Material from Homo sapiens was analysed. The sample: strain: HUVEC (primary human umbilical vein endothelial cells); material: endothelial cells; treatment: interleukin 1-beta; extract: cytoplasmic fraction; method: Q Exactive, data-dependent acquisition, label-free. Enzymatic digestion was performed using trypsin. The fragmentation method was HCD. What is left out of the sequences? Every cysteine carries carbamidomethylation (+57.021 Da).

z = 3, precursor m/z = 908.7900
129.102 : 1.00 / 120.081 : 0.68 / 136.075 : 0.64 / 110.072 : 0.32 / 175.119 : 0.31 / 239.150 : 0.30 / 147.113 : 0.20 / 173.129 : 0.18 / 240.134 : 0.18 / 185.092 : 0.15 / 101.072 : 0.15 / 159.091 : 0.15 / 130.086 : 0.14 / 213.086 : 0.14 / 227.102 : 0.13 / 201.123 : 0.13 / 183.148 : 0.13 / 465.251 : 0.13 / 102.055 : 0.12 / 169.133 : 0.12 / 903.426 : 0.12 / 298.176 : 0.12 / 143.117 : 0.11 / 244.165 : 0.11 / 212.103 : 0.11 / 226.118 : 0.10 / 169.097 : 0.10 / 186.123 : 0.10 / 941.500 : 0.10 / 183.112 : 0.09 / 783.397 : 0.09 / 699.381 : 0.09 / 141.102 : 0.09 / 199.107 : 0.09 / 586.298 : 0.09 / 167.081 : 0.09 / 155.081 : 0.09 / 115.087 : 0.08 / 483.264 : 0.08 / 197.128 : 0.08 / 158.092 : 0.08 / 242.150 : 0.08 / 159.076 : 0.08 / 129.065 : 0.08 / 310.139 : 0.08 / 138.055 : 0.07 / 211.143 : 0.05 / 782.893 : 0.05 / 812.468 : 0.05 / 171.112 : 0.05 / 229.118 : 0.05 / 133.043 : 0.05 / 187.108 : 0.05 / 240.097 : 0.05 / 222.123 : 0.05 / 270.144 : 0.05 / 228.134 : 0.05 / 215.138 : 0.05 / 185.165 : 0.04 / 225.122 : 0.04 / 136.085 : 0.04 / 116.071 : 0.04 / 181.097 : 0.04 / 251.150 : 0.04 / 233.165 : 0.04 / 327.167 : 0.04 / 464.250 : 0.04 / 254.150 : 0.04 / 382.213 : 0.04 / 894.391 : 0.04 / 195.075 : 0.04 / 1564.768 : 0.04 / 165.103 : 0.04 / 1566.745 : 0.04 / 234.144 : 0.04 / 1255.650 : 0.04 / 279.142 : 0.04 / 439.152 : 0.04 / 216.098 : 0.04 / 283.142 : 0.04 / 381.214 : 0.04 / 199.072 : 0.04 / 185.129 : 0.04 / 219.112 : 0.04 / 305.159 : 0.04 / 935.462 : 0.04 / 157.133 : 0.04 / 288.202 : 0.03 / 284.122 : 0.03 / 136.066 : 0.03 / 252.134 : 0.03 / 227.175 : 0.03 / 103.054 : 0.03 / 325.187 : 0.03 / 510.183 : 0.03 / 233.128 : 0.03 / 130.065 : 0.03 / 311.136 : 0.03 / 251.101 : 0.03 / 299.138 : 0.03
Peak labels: 175.119 -> y1 +R, 586.298 -> y4 +TYF, 699.381 -> y5 +L, 812.468 -> y6 +I, 941.500 -> y7 +E, 1255.650 -> y9 +WQ, 1564.768 -> y12 +PPD, 782.893 -> y12^2+, 158.092 -> y1-NH3, 305.159 -> y2-NH3, 239.150 -> b2-H2O, 240.134 -> b2-NH3, 120.081 -> b2-H2O^2+, 169.097 -> b3-NH3^2+, 226.118 -> b4-NH3^2+, 101.072 -> a1, 310.139 -> int DPP, 325.187 -> int PNL, 102.055 -> E immonium, 136.075 -> Y immonium, 159.091 -> W immonium, 783.397 -> y12^2+ 13C
Sequences that fit:
* QKPNLGKYDDPPDWQEILTYFR via the M+1 peak	fairly confident, 90%
Modifications: none | Theoretical neutral mass: 2722.3391 Da | Matched intensity: 36% | Cleavages seen: 7 of 21 | From protein: ATP-binding cassette sub-family E member 1 (ABCE1, P61221) | Residues: 127-148 | Protein's organism: Homo sapiens | Precursor neutral mass: 2723.348 Da (M+1 peak)